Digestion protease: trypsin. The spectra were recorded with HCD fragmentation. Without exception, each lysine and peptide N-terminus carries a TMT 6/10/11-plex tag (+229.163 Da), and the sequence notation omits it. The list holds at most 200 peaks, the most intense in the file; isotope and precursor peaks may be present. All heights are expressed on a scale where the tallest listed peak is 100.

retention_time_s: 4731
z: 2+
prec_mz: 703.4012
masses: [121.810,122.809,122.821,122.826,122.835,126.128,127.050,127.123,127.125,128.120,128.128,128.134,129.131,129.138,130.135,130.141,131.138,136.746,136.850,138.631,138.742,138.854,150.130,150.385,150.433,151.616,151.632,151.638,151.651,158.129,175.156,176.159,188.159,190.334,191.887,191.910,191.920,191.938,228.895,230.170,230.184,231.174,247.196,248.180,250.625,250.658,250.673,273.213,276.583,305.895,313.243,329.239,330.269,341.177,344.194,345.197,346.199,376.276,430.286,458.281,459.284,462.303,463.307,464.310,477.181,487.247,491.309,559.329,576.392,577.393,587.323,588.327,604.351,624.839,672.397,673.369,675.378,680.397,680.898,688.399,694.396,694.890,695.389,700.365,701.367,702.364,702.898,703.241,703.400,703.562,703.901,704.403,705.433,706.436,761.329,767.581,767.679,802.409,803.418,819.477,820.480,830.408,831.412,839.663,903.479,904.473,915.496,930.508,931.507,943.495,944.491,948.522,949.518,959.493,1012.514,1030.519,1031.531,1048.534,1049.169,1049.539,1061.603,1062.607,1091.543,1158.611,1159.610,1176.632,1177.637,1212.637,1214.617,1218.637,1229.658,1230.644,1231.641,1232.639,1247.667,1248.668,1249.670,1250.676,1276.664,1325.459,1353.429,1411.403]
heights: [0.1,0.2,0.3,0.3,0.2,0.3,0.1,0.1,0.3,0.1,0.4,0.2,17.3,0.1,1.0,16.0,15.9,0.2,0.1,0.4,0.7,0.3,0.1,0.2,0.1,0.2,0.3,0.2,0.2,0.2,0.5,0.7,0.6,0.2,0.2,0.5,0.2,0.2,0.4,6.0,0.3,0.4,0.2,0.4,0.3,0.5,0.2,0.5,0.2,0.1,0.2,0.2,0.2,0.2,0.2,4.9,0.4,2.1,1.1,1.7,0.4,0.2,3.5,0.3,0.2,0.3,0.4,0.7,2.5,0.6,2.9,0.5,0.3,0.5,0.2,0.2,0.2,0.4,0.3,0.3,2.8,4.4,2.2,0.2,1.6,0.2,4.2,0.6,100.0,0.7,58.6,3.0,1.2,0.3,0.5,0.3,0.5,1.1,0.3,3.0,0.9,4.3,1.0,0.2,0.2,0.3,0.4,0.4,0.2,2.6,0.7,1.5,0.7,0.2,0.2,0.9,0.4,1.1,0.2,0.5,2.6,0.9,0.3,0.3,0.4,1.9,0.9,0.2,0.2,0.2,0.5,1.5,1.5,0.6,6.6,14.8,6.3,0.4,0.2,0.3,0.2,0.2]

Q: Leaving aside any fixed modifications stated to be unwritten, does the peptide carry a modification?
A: None to report.

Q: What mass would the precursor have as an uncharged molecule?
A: 1404.788 Da, obtained as 2 × (m/z − 1.00728).

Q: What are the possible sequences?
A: DLENEISK (0.99)

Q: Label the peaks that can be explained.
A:
reporter ion	126.128
reporter ion	127.123
reporter ion	127.125
reporter ion	128.128
reporter ion	128.134
reporter ion	129.131
reporter ion	129.138
reporter ion	130.135
reporter ion	130.141
reporter ion	131.138
whole tag	230.170
whole tag iso1	231.174
b1	345.197
b1 iso1	346.199
y1	376.276
a2	430.286
b2	458.281
b2 iso1	459.284
y2	463.307
y2 iso1	464.310
a3	559.329
y3	576.392
y3 iso1	577.393
b3	587.323
b3 iso1	588.327
a4	673.369
precursor-H2O++	694.396
precursor-NH3++	694.890
precursor-NH3++ iso1	695.389
b4	701.367
b4 iso1	702.364
precursor++	703.400
precursor++ iso1	703.901
precursor++ iso2	704.403
y4	705.433
y4 iso1	706.436
a5	802.409
a5 iso1	803.418
y5	819.477
y5 iso1	820.480
b5	830.408
b5 iso1	831.412
a6	915.496
y6-H2O	930.508
y6-H2O iso1	931.507
b6	943.495
b6 iso1	944.491
y6	948.522
y6 iso1	949.518
b7-H2O	1012.514
b7	1030.519
b7 iso1	1031.531
y7	1061.603
y7 iso1	1062.607

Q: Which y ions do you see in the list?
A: y1, y2, y3, y4, y5, y6 and y7.